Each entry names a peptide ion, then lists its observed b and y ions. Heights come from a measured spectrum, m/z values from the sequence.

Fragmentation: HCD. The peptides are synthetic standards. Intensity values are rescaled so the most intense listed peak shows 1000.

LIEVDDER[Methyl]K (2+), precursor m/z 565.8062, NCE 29
904.437(1000) y7+
227.175(380) b2+
775.394(380) y6+
452.722(320) y7++
676.326(290) y5+
509.264(250) y8++
356.218(170) b3+
446.272(160) y3+
561.299(100) y4+
1017.521(60) y8+
317.230(40) y2+
388.201(40) y6++
147.113(10) y1+
281.153(10) y4++
338.667(10) y5++
455.286(10) b4+

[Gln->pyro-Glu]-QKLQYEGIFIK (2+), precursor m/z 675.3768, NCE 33
240.134(1000) b2+
353.218(740) b3+
147.113(660) y1+
407.265(540) y3+
869.477(450) y7+
260.197(430) y2+
577.371(290) y5+
706.413(240) y6+
481.277(190) b4+
997.535(180) y8+
1110.619(120) y9+
943.488(100) b8+
1090.557(70) b9+
830.404(60) b7+
520.349(50) y4+
644.340(50) b5+
773.383(30) b6+
619.861(10) y10++
1203.641(10) b10+

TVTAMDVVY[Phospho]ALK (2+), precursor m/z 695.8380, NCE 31
1190.553(1000) y10+
887.427(750) y7+
201.123(700) b2+
1018.468(640) y8+
1089.505(490) y9+
673.332(420) y5+
147.113(400) y1+
574.264(280) y4+
772.400(280) y6+
302.171(250) b3+
260.197(200) y2+
373.208(70) b4+

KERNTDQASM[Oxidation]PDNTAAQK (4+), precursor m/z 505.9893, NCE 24
589.267(1000) b10++
632.336(470) y6+
463.874(250) b12+++
417.246(240) y4+
422.712(230) y8++
535.570(220) b14+++
844.416(210) y8+
518.293(190) y5+
515.749(170) b9++
472.233(110) b8++
346.208(100) y3+
695.307(100) b12++
501.888(80) b13+++
752.328(70) b13++
393.180(60) b10+++
496.229(50) y9++
147.113(40) y1+
372.685(40) b6++
275.171(30) y2+
344.169(30) b9+++
747.363(30) y7+
802.852(30) b14++
259.650(20) y5++
316.672(20) y6++
436.715(20) b7++
838.371(20) b15++
209.126(10) y4++
258.145(10) b2+